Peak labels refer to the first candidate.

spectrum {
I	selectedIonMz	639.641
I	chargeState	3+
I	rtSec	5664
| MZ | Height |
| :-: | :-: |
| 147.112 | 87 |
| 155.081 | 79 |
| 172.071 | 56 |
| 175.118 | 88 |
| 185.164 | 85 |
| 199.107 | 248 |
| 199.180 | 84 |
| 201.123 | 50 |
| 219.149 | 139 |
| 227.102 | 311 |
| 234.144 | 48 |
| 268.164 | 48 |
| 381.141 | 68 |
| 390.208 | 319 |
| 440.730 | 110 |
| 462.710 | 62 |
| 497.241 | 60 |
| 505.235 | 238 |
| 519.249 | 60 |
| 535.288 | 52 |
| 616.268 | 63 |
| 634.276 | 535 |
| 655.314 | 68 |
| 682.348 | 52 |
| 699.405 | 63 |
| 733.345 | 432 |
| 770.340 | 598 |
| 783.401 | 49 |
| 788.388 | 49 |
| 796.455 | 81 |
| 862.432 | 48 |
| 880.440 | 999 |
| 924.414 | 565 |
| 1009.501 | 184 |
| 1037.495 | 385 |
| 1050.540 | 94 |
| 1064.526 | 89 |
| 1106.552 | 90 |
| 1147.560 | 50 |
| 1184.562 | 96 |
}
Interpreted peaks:
- internal GP, 155.081
- y1, 175.118
- internal PGL, 268.164
- y4, 390.208
- b10²⁺, 462.710
- b5, 497.241
- y5, 505.235
- b11²⁺, 519.249
- y6-H2O, 616.268
- y6, 634.276
- b7, 655.314
- y7, 733.345
- b8, 770.340
- b10, 924.414
- a11, 1009.501
- b11, 1037.495
- y11, 1147.560
- b12, 1184.562
Candidate: RGPGESADPGLFVEDGTGR - 0.99
Modifications: none
Calculated monoisotopic mass: 1915.9024 Da
Explained intensity: 57%
Observed mass: 1915.901 Da
Residues whose order the peaks leave open: R1-E5, S6-A7, P9-G10, G16-G18

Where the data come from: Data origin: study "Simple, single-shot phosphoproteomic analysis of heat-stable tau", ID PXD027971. Species in the dataset: Macaca mulatta and Rattus norvegicus. Heat-stable (boiled, high salt, beta-mercaptoethanol) brain lysate; DTT or TCEP reduction, iodoacetamide alkylation, trypsin digestion, C18 desalting; total or TiO2-enriched phosphopeptides; nanoAcquity C18 140 min gradient, Q Exactive Plus, top-20 DDA HCD. Recorded for this sample: material: dorsolateral prefrontal cortex; time: 25.3 years of age; age group: aged; extract: heat-stable fraction, total lysate (unenriched). Enzyme: trypsin.